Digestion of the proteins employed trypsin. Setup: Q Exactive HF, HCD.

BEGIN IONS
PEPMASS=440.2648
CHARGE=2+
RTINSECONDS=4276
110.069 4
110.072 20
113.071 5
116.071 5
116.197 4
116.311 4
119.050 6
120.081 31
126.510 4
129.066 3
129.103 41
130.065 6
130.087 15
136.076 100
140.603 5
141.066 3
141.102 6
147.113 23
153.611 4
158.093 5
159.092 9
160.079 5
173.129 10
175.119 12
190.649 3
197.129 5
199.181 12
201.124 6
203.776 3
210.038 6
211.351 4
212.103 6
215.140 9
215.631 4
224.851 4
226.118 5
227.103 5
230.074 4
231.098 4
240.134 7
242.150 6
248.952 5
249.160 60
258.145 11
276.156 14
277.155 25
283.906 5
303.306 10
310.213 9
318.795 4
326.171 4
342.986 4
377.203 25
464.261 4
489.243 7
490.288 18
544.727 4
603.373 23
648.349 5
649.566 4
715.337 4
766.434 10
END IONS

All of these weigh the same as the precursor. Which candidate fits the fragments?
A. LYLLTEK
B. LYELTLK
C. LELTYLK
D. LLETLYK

LYLLTEK, labeled A. Matched ions (b and y): 7 for A, 4 for B, 2 for C and 2 for D.

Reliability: near certain, 99%
Ions assigned: y1 = 147.113; y2 = 276.156; y3 = 377.203; y4 = 490.288; y5 = 603.373; y6 = 766.434; b2 = 277.155; y1-H2O = 129.103; y1-NH3 = 130.087; y2-H2O = 258.145; a2 = 249.160; internal LT-H2O = 197.129; internal LT = 215.140; internal TE = 231.098; Y immonium = 136.076